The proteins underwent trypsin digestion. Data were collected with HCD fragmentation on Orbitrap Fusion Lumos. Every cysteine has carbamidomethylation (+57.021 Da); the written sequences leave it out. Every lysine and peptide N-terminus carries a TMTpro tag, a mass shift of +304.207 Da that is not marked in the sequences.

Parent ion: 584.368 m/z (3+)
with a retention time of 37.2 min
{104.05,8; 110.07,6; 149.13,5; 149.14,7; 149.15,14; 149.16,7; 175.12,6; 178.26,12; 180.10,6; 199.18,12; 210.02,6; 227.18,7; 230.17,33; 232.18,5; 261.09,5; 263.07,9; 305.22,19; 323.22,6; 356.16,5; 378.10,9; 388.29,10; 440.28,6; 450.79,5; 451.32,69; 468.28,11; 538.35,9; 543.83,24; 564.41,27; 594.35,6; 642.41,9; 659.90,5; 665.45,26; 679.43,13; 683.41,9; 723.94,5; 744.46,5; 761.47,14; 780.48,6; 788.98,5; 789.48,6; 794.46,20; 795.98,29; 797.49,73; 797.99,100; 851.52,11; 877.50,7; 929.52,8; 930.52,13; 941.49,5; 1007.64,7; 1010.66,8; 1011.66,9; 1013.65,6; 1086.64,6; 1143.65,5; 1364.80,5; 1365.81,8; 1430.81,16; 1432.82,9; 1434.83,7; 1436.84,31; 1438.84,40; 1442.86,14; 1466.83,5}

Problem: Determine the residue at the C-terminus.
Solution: K = lysine.

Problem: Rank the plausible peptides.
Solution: YKADTLK
Match confidence: firm

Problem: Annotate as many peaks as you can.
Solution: intact tag 305.22 | a1 440.28 | b2^2 450.79 | y1 451.32 | b1 468.28 | b4^2 543.83 | y2 564.41 | b5^2 594.35 | y6^2 642.41 | y3 665.45 | y4 780.48 | y5 851.52 | b4 1086.64

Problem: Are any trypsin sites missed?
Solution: 1 in total, after K2.

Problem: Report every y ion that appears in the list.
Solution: y1, y2, y3, y4, y5 and y6.